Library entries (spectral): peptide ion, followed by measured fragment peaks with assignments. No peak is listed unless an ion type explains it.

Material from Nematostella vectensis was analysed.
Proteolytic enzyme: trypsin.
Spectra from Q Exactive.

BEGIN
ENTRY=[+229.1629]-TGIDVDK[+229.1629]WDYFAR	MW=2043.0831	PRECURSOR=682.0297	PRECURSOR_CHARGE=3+
Mass	Abundance	label
112.086	13	imm(R-NH3)
120.079	66	imm(F)
136.074	80	imm(Y)
158.090	15	y1-NH3
175.117	100	y1
229.126	18	y2-NH3
230.167	96	cleaved tag
303.219	9	a1
331.214	17	b1
388.234	12	b2
473.322	11	a3
501.316	13	b3
556.280	91	y4
616.343	51	b4
659.362	12	internal DK[+229.1629]W
830.433	35	b6
1187.687	20	b7
1214.636	52	y7
1428.728	29	y9
1488.791	73	b9
1651.854	17	b10
END
Confidence: very strong

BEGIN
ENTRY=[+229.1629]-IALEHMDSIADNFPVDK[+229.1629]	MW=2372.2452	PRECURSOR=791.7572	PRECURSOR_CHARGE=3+
Mass	Abundance	label
104.053	5	imm(M)
110.071	44	imm(H)
120.081	8	imm(F)
169.133	10	internal PV-CO
197.128	4	internal PV
230.169	32	cleaved tag
315.258	4	a1
343.253	7	b1
376.274	52	y1
414.289	8	b2
491.301	28	y2
527.373	10	b3
590.367	12	y3
656.415	44	b4
687.421	100	y4
765.478	6	a5
793.474	71	b5
834.489	12	y5
924.513	13	b6
948.531	7	y6
1021.529	4	b7-H2O
1039.540	60	b7
1063.559	5	y7
1098.576	13	a8
1108.561	64	b8-H2O
1126.571	53	b8
1134.594	6	y8
1211.660	11	a9
1221.644	19	b9-H2O
1239.656	6	b9
1310.691	7	b10
1407.706	4	b11-H2O
1425.717	16	b11
1539.758	8	b12
END
Confidence: very strong